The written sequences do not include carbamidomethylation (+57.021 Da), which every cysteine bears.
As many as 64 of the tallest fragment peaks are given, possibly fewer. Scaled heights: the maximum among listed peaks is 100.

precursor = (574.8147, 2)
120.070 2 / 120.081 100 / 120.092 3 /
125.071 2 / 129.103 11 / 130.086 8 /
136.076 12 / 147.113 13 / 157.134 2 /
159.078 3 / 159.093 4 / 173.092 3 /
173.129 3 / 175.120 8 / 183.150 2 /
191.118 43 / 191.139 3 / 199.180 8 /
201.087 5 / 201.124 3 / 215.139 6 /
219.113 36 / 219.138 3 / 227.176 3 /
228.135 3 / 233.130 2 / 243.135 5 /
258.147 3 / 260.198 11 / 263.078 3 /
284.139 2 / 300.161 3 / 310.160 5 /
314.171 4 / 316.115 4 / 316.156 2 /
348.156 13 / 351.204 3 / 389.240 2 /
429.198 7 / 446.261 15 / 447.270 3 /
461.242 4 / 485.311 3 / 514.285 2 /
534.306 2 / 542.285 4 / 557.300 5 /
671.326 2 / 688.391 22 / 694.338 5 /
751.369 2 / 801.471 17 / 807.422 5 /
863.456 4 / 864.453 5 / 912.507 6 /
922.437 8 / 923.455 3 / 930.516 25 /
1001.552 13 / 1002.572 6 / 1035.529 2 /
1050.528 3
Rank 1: FAELLEGEIK
Confidence: 99%
Formula: C53H85N11O17
Calculated mass: 1147.6125 Da
Intensity explained: 73%
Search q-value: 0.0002
Neutral mass: 1147.615 Da
Residues the ladder does not order: L5-E6
What each peak is:
120.070 2 [?] / 120.081 100 [F immonium] / 120.092 3 [?] /
125.071 2 [?] / 129.103 11 [y1-H2O] / 130.086 8 [y1-NH3] /
136.076 12 [?] / 147.113 13 [y1] / 157.134 2 [?] /
159.078 3 [?] / 159.093 4 [?] / 173.092 3 [internal AE-CO] /
173.129 3 [?] / 175.120 8 [?] / 183.150 2 [?] /
191.118 43 [a2] / 191.139 3 [?] / 199.180 8 [internal LL-CO] /
201.087 5 [internal AE] / 201.124 3 [?] / 215.139 6 [internal EL-CO] /
219.113 36 [b2] / 219.138 3 [?] / 227.176 3 [internal LL] /
228.135 3 [?] / 233.130 2 [?] / 243.135 5 [internal EL] /
258.147 3 [?] / 260.198 11 [y2] / 263.078 3 [?] /
284.139 2 [?] / 300.161 3 [?] / 310.160 5 [?] /
314.171 4 [internal AEL] / 316.115 4 [internal EGE] / 316.156 2 [?] /
348.156 13 [b3] / 351.204 3 [?] / 389.240 2 [y3] /
429.198 7 [internal LEGE] / 446.261 15 [y4] / 447.270 3 [?] /
461.242 4 [b4] / 485.311 3 [?] / 514.285 2 [?] /
534.306 2 [?] / 542.285 4 [?] / 557.300 5 [?] /
671.326 2 [?] / 688.391 22 [y6] / 694.338 5 [?] /
751.369 2 [?] / 801.471 17 [y7] / 807.422 5 [?] /
863.456 4 [?] / 864.453 5 [?] / 912.507 6 [y8-H2O] /
922.437 8 [?] / 923.455 3 [?] / 930.516 25 [y8] /
1001.552 13 [y9] / 1002.572 6 [?] / 1035.529 2 [?] /
1050.528 3 [?]

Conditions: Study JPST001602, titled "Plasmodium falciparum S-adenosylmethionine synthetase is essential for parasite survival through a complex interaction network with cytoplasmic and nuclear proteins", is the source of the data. Protease used: trypsin. Peptide fragmentation: HCD.